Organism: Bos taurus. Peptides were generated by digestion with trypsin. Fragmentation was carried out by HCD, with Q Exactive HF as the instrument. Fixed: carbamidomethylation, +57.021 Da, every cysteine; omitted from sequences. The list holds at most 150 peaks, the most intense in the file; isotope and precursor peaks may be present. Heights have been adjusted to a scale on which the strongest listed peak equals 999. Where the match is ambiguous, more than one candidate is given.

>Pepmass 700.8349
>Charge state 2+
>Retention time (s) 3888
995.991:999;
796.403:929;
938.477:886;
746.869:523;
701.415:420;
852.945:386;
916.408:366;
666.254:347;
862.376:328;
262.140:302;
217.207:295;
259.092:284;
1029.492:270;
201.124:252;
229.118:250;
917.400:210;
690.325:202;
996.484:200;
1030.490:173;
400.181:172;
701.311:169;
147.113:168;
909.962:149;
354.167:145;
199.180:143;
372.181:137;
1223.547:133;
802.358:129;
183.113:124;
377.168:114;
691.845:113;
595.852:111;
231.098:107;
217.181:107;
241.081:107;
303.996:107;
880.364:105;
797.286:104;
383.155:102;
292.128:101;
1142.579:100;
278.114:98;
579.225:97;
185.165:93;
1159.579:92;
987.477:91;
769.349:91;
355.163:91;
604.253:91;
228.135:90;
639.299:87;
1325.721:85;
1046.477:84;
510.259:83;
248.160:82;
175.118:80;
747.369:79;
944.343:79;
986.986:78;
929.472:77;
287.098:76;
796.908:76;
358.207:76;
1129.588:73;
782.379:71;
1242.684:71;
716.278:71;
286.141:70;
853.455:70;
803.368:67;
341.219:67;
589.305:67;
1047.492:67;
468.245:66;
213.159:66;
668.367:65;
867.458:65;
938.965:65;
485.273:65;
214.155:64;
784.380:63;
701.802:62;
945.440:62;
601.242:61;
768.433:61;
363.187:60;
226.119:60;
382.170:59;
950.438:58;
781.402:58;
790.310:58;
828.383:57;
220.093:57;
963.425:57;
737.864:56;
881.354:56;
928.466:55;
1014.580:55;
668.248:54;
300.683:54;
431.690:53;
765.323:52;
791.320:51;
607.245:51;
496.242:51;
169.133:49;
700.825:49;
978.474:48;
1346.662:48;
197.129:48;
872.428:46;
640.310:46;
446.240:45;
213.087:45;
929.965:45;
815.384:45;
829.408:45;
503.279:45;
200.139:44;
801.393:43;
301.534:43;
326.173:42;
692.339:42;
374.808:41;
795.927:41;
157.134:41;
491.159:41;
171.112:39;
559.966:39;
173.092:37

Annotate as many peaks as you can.
147.11 y1+
231.10 a2+
241.08 b2-H2O+
248.16 y2+
259.09 b2+
354.17 b3-H2O+
363.19 y3+
372.18 b3+
510.26 y4+
639.30 y5+
802.36 y6+
803.37 y6+ M+1
916.41 y7+
1029.49 y8+
1030.49 y8+ M+1
1142.58 y9+

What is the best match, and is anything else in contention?
EEIINYEFDTK
Estimated confidence: almost certain